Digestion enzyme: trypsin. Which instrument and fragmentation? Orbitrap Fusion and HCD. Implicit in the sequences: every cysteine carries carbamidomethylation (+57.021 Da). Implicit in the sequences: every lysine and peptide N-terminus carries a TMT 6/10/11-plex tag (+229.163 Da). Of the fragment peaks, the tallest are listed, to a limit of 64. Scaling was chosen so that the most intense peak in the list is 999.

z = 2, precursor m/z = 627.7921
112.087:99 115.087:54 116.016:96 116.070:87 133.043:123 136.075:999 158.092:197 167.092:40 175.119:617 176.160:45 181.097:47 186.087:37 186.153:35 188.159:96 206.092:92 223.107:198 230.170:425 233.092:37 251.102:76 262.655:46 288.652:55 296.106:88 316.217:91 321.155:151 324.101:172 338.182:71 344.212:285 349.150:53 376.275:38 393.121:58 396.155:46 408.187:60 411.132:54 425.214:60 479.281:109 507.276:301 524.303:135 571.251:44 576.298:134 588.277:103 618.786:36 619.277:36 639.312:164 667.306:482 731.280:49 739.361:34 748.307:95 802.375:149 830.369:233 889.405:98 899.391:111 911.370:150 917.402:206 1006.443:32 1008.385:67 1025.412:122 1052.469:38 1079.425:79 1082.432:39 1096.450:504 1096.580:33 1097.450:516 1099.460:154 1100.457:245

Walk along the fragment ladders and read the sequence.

The precursor at m/z 627.7921 with charge 2+ has a neutral mass of 1253.570 Da.

The y ladder begins at 19.018 (water plus a proton) and is read from the C-terminus:
y1 175.119: +156.101 = R
y2 338.182: +163.063 = Y
y3 425.214: +87.032 = S
y4 588.277: +163.063 = Y
y5 748.307: +160.030 = C(+57.02)
y6 911.370: +163.063 = Y
Last y ion to MH+: 343.21 = N with the terminal +229.16

The b-ion series, read from the N-terminus, with a start of 1.007 (one proton):
b1 344.212: +343.205 = N with the terminal +229.16
b2 507.276: +163.064 = Y
b3 667.306: +160.030 = C(+57.02)
b4 830.369: +163.063 = Y
b5 917.402: +87.033 = S
Final b -> MH+ less water: 319.16 = a gap consistent with R + Y

Matched peptide: NYCYSYR. Calculated mass: 1253.570 Da.

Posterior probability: 0.99
Identified fragments:
y1	175.119
y2	338.182
y3	425.214
y4	588.277
y5	748.307
y6	911.370
b1	344.212
b2	507.276
b3	667.306
b4	830.369
b5	917.402
y1-NH3	158.092
y2-NH3	321.155
y3-NH3	408.187
y4-NH3	571.251
y5-NH3	731.280
b5-H2O	899.391
a1	316.217
a2	479.281
a3	639.312
a4	802.375
a5	889.405
parent-H2O++	618.786
parent-NH3++	619.277
int(YS-CO)	223.107
int(YS-H2O)	233.092
int(YS)	251.102
int(YC-CO)	296.106
int(YC)	324.101
int(CYS-H2O)	393.121
int(CYS)	411.132
immonium R-NH3	112.087
immonium C(cam)	133.043
immonium Y	136.075
cleaved tag	230.170